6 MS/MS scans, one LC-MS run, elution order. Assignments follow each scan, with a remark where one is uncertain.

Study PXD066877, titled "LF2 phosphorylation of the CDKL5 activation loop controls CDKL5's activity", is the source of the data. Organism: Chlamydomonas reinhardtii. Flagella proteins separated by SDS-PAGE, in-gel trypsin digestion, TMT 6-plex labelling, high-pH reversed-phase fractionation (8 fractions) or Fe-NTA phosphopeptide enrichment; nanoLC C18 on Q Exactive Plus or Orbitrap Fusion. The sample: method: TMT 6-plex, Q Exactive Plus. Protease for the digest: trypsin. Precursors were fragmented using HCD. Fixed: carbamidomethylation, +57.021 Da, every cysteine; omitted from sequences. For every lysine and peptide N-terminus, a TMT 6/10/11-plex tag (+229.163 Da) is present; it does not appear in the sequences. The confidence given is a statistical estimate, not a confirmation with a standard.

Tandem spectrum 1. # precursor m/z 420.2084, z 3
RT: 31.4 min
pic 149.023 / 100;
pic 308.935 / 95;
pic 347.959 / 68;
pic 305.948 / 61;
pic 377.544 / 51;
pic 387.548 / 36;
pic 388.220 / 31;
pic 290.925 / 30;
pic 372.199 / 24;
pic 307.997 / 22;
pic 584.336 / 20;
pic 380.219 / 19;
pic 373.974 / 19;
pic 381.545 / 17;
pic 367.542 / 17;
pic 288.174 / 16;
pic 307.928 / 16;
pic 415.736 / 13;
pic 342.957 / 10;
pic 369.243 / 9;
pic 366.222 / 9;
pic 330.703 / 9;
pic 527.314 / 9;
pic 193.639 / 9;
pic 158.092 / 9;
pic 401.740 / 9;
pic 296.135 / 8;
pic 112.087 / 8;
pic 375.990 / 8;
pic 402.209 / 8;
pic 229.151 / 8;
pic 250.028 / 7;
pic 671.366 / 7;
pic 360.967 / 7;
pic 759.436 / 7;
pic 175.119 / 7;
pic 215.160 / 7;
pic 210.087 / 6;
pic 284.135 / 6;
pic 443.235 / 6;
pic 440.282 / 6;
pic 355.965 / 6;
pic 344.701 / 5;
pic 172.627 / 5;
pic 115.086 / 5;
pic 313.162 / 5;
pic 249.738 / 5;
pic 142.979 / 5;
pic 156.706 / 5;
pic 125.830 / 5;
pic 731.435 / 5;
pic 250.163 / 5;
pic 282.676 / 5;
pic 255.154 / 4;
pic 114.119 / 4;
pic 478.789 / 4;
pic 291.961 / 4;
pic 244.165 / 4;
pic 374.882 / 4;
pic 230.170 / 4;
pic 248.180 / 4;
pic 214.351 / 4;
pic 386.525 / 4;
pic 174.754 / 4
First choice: RASGSAASS(+79.97)R
Confidence: uncertain
Next best: RASGSAAS(+79.97)SR - outside chance
Peaks accounted for, assuming the first: 387.548 -> prec-H3PO4^3+, 584.336 -> b4-NH3, 380.219 -> b6^2+, 415.736 -> b7^2+, 527.314 -> b3-NH3, 193.639 -> b1^2+, 158.092 -> y1-NH3, 112.087 -> immonium R-NH3, 402.209 -> y4-H3PO4, 671.366 -> b5-NH3, 759.436 -> b6, 175.119 -> y1, 440.282 -> b2-NH3, 344.701 -> b5^2+, 731.435 -> a6, 230.170 -> cleaved tag

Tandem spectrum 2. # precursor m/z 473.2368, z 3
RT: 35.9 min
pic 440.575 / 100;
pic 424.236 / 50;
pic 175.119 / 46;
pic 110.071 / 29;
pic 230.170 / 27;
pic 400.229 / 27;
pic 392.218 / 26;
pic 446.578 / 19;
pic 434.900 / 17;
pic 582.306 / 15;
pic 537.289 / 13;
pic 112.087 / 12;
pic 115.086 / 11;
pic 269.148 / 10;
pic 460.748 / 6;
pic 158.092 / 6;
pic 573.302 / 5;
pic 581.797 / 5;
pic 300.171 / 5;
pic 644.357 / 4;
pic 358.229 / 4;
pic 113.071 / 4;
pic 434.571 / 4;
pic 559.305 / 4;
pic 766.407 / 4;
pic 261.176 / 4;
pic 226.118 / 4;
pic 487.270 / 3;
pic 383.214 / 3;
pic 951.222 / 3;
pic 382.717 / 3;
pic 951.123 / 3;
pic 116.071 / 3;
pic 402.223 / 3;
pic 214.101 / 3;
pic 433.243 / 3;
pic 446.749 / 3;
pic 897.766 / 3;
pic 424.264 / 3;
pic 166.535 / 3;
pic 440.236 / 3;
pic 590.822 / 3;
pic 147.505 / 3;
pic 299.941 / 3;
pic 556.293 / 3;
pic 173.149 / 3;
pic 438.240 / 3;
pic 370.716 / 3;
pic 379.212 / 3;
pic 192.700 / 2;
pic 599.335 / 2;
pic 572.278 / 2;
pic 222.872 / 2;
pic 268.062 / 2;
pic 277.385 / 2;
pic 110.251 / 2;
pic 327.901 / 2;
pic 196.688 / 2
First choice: QES(+79.97)ARHPQR
Confidence: favoured
Peaks accounted for: 440.575 -> prec-H3PO4^3+, 175.119 -> y1, 110.071 -> immonium H, 230.170 -> cleaved tag, 400.229 -> y3, 392.218 -> b5-H3PO4^2+, 537.289 -> y4, 112.087 -> immonium R-NH3, 269.148 -> y4^2+, 460.748 -> b6-H3PO4^2+, 158.092 -> y1-NH3, 573.302 -> b8-H3PO4^2+, 358.229 -> b1, 226.118 -> int PQ, 487.270 -> b2, 382.717 -> y6^2+, 556.293 -> b3-H3PO4

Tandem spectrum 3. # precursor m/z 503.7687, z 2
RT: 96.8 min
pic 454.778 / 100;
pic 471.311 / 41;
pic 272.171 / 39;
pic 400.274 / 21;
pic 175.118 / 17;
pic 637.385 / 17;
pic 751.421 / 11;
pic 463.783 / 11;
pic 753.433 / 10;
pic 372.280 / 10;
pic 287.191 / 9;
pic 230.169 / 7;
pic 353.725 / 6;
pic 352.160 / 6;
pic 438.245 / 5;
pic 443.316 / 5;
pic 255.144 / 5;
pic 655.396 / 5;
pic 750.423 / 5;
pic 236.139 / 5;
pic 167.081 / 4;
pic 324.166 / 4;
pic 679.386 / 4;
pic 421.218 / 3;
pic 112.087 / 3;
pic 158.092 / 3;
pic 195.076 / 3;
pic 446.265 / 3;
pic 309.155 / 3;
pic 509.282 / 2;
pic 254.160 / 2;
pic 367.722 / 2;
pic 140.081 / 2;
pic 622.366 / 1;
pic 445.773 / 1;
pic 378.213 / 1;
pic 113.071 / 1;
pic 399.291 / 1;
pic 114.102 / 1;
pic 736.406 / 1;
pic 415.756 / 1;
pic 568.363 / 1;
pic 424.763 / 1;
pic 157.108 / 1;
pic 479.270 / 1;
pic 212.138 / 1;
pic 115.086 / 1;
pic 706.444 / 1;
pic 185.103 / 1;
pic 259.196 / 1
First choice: GIAPS(+79.97)PR
Confidence: probable
Modified residues: phosphorylation on S5
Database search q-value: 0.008
Species: Chlamydomonas reinhardtii
Peaks accounted for: 454.778 -> prec-H3PO4^2+, 471.311 -> b3, 272.171 -> y2, 400.274 -> b2, 175.118 -> y1, 637.385 -> b5-H3PO4, 372.280 -> a2, 287.191 -> b1, 230.169 -> cleaved tag, 352.160 -> y6-NH3^2+, 438.245 -> y4-H3PO4, 443.316 -> a3, 255.144 -> y2-NH3, 112.087 -> immonium R-NH3, 158.092 -> y1-NH3, 509.282 -> y5-H3PO4, 254.160 -> y2-H2O, 622.366 -> y6-H3PO4, 568.363 -> b4, 157.108 -> y1-H2O, 259.196 -> a1

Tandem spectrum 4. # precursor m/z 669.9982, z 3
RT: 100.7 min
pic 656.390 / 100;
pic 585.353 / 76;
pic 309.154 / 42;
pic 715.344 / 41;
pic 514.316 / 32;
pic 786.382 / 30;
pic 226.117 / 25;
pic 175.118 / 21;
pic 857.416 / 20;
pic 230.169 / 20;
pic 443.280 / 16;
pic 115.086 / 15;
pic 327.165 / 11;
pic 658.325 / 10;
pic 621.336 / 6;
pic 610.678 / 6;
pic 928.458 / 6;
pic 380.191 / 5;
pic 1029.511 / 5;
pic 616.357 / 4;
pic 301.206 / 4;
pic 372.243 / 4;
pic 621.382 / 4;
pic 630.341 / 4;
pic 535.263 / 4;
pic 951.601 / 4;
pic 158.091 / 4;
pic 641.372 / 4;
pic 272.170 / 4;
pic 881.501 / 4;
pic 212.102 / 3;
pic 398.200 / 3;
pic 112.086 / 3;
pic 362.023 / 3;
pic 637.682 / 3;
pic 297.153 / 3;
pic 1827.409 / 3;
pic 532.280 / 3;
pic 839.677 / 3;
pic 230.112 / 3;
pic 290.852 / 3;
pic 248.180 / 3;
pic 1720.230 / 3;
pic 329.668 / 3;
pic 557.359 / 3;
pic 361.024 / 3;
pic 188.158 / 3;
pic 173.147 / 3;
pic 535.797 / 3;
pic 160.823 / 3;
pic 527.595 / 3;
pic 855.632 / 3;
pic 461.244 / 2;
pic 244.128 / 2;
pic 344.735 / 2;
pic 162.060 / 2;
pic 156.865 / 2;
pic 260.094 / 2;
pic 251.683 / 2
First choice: AAAAAAPQTAAAGGS(+79.97)AGTQR
Confidence: secure
Modified residues: phosphorylation on S15
Species: Chlamydomonas reinhardtii
Peaks accounted for: 656.390 -> b6, 585.353 -> b5, 309.154 -> int PQT-H2O, 715.344 -> y8-H3PO4, 514.316 -> b4, 786.382 -> y9-H3PO4, 226.117 -> int PQ, 175.118 -> y1, 857.416 -> y10-H3PO4, 230.169 -> cleaved tag, 443.280 -> b3, 327.165 -> int PQT, 658.325 -> y7-H3PO4, 928.458 -> y11-H3PO4, 301.206 -> b1, 372.243 -> b2, 158.091 -> y1-NH3, 881.501 -> b8, 212.102 -> int QT-H2O, 398.200 -> int APQT, 112.086 -> immonium R-NH3, 297.153 -> int APQ, 532.280 -> y5, 230.112 -> int QT, 329.668 -> y7-H3PO4^2+, 557.359 -> a5, 461.244 -> y4, 244.128 -> int TAA

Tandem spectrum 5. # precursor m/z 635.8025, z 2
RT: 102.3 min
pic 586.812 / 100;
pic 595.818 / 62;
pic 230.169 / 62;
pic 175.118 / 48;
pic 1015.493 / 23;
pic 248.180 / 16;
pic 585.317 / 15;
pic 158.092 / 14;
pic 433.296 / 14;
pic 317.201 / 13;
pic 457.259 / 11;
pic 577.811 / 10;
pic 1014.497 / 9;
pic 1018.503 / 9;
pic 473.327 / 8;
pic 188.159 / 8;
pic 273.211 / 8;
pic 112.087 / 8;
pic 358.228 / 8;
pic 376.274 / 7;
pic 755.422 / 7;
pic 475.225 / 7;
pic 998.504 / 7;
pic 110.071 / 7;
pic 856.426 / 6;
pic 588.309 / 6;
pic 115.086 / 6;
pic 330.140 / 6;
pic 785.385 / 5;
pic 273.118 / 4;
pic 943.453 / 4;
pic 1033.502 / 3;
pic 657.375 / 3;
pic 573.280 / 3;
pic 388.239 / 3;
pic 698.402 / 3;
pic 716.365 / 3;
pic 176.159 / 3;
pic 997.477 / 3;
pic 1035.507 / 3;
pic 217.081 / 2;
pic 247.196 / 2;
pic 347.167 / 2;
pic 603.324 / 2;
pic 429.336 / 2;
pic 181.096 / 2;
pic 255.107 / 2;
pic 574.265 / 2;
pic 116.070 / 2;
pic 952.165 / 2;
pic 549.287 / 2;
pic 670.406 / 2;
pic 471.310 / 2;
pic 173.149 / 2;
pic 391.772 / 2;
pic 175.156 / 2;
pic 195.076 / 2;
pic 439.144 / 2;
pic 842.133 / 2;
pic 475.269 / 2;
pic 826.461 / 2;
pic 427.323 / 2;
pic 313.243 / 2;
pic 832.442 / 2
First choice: SAS(+79.97)QLGAGDR
Confidence: secure
Modified residues: phosphorylation on S3
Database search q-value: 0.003
Peaks accounted for: 586.812 -> prec-H3PO4^2+, 230.169 -> cleaved tag, 175.118 -> y1, 585.317 -> b4-H3PO4, 158.092 -> y1-NH3, 317.201 -> b1, 457.259 -> b3-H3PO4, 112.087 -> immonium R-NH3, 755.422 -> b6-H3PO4, 475.225 -> y5, 998.504 -> b9-H3PO4, 856.426 -> y9-H3PO4, 588.309 -> y6, 330.140 -> y3-NH3, 785.385 -> y8-H3PO4, 273.118 -> y2-NH3, 388.239 -> b2, 698.402 -> b5-H3PO4, 716.365 -> y7, 347.167 -> y3, 826.461 -> b7-H3PO4

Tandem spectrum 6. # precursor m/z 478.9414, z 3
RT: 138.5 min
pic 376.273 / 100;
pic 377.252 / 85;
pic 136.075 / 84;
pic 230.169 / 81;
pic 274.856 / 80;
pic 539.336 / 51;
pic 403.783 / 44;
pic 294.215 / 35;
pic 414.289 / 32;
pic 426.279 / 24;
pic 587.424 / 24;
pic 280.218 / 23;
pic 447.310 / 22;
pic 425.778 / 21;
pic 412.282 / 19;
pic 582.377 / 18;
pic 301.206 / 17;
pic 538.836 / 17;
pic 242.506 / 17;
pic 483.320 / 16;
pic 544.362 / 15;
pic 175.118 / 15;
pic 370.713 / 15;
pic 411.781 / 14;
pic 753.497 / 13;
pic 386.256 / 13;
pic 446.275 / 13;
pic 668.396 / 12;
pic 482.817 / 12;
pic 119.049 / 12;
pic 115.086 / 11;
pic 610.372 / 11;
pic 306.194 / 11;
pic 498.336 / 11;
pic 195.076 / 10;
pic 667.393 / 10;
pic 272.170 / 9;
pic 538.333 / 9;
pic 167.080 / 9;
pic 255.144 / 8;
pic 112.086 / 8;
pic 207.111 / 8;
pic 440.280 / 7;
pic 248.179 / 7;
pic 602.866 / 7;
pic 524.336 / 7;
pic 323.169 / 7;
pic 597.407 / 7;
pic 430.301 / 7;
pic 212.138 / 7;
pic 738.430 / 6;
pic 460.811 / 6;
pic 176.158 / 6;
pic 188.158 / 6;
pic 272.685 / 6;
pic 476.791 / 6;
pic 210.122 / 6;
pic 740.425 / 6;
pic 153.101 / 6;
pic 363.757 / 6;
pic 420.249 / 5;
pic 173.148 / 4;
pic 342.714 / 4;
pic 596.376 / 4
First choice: ALPAAGT(+79.97)PAK
Confidence: favoured
Peaks accounted for: 376.273 -> y1, 230.169 -> cleaved tag, 414.289 -> b2, 447.310 -> y2, 582.377 -> b4, 301.206 -> b1, 544.362 -> y3, 272.685 -> y3^2+, 342.714 -> y5-H3PO4^2+